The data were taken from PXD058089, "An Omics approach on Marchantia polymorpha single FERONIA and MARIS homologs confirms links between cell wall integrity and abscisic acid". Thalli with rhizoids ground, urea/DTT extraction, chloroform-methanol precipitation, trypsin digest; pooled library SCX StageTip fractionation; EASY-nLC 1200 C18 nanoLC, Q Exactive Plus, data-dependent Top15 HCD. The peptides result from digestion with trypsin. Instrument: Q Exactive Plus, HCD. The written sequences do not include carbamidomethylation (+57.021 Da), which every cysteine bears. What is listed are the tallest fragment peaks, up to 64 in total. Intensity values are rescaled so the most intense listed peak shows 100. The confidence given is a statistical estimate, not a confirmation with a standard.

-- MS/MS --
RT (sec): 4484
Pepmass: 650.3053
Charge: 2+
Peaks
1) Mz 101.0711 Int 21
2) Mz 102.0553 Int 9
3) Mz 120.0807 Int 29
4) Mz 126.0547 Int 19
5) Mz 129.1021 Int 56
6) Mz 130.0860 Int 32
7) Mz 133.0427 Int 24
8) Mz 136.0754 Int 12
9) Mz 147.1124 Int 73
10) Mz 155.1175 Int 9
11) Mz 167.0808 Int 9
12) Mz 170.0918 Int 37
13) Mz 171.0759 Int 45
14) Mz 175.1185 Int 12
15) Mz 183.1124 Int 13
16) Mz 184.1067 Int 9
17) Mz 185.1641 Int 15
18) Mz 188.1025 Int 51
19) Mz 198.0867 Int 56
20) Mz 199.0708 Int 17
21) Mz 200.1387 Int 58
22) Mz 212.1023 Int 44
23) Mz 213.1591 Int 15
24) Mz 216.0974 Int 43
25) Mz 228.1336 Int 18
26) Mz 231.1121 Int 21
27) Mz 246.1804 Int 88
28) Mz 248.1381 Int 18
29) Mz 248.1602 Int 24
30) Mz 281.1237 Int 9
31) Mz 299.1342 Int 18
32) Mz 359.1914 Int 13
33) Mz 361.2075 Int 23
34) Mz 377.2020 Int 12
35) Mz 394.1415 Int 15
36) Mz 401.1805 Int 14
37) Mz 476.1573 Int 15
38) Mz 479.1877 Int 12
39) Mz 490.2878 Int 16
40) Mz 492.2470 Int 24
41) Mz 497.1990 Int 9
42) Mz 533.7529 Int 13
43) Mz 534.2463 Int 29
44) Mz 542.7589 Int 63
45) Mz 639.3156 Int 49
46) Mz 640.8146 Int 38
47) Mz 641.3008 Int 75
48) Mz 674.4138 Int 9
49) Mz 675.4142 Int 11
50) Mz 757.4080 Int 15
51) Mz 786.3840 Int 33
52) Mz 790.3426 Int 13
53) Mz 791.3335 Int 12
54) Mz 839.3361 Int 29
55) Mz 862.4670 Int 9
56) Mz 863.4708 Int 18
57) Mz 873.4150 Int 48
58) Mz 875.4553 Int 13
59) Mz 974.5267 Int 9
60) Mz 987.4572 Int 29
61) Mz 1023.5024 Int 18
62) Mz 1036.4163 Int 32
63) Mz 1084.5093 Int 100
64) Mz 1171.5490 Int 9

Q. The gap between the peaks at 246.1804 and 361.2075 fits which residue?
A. A gap of 115.0271 fits aspartate (D), residue mass 115.0269.

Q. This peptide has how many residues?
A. The peptide has 11 residues.

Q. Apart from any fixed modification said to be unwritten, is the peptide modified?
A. No, there is none to report.

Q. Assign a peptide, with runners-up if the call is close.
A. QSPNSFFMDVK, probability 99%

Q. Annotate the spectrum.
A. 101.0711 a1 | 120.0807 F immonium | 129.1021 y1-H2O | 130.0860 y1-NH3 | 147.1124 y1 | 184.1067 internal-PN-CO | 188.1025 a2 | 198.0867 b2-H2O | 199.0708 b2-NH3 | 212.1023 internal-PN | 216.0974 b2 | 246.1804 y2 | 281.1237 internal-SPN-H2O | 299.1342 internal-SPN | 361.2075 y3 | 394.1415 internal-FMD | 492.2470 y4 | 497.1990 b5-NH3 | 533.7529 y9-H2O++ | 534.2463 y9-NH3++ | 542.7589 y9++ | 639.3156 y5 | 641.3008 precursor-H2O++ | 786.3840 y6 | 790.3426 b7-H2O | 791.3335 b7-NH3 | 873.4150 y7 | 987.4572 y8 | 1036.4163 b9-H2O | 1084.5093 y9 | 1171.5490 y10

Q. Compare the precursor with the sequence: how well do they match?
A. Expected m/z 650.3055; deviation -0.4 ppm.

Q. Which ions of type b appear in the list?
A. b2.